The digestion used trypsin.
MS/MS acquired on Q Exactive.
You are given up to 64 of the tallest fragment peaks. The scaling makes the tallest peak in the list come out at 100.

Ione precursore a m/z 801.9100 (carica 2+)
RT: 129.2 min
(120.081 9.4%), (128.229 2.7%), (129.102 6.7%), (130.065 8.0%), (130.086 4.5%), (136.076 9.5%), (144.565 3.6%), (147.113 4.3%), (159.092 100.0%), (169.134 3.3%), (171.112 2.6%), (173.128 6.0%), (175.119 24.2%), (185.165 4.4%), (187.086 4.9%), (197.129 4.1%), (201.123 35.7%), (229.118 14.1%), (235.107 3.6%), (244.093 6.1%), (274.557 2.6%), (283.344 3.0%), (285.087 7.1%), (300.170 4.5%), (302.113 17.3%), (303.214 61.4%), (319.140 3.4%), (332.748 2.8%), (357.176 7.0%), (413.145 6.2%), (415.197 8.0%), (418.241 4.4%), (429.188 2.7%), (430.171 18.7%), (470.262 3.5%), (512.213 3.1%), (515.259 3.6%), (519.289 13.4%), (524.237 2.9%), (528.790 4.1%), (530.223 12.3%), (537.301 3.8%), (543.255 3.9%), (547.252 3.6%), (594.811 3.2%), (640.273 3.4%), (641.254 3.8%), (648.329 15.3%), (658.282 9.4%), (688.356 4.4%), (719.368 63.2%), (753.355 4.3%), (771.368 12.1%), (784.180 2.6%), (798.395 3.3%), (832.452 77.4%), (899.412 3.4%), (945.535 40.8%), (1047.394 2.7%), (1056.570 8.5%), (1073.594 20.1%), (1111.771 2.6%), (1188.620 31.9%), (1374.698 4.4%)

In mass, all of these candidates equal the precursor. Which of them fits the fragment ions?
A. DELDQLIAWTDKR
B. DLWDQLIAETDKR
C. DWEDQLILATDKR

Option B, DLWDQLIAETDKR.

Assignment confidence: firm
Peak identities:
  175.119 y1+
  303.214 y2+
  418.241 y3+
  519.289 y4+
  648.329 y5+
  719.368 y6+
  832.452 y7+
  945.535 y8+
  1073.594 y9+
  537.301 y9++
  1188.620 y10+
  594.811 y10++
  1374.698 y11+
  229.118 b2+
  415.197 b3+
  530.223 b4+
  658.282 b5+
  771.368 b6+
  1056.570 y9-NH3+
  528.790 y9-NH3++
  512.213 b4-H2O+
  640.273 b5-H2O+
  641.254 b5-NH3+
  753.355 b6-H2O+
  201.123 a2+
  244.093 internal DQ
  300.170 internal LW
  302.113 internal WD
  357.176 internal DQL
  430.171 internal WDQ
  470.262 internal DQLI
  543.255 internal LWDQ
  159.092 W immonium